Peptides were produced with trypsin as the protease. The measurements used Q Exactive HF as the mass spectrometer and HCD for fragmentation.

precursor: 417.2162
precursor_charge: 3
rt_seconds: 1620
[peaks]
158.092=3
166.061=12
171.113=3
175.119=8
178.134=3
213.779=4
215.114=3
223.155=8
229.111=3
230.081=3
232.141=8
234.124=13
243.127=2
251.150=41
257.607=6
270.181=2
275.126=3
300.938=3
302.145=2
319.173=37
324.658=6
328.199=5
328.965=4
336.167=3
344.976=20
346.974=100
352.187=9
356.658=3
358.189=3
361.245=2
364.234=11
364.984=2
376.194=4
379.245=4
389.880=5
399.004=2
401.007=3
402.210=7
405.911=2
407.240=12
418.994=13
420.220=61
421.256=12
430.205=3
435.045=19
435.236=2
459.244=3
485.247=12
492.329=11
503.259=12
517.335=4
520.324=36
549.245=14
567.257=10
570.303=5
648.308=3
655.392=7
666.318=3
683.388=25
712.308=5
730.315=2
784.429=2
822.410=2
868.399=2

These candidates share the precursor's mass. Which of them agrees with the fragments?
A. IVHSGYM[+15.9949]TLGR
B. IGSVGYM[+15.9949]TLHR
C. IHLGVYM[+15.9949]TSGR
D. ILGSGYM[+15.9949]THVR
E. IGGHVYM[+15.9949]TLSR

The peptide is IHLGVYM[+15.9949]TSGR (C).

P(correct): 0.99
Interpreted peaks: {"y4": 420.220, "b2": 251.150, "y3": 319.173, "b5": 520.324, "b6": 683.388, "y5-H2O": 549.245, "HLGV internal": 407.240, "b4": 421.256, "y5-CH4SO": 503.259, "b3": 364.234, "a5": 492.329, "y5": 567.257, "y1": 175.119, "y2": 232.141, "a2": 223.155, "a6": 655.392, "y4-H2O": 402.210, "y6-H2O": 712.308, "y1-NH3": 158.092, "y2-NH3": 215.114, "y5-H2O(2+)": 275.126, "y6-H2O(2+)": 356.658, "y6-CH4SO": 666.318, "LG internal": 171.113, "LGV internal": 270.181, "y8-H2O": 868.399, "y6": 730.315, "y8-CH4SO": 822.410, "y3-NH3": 302.145}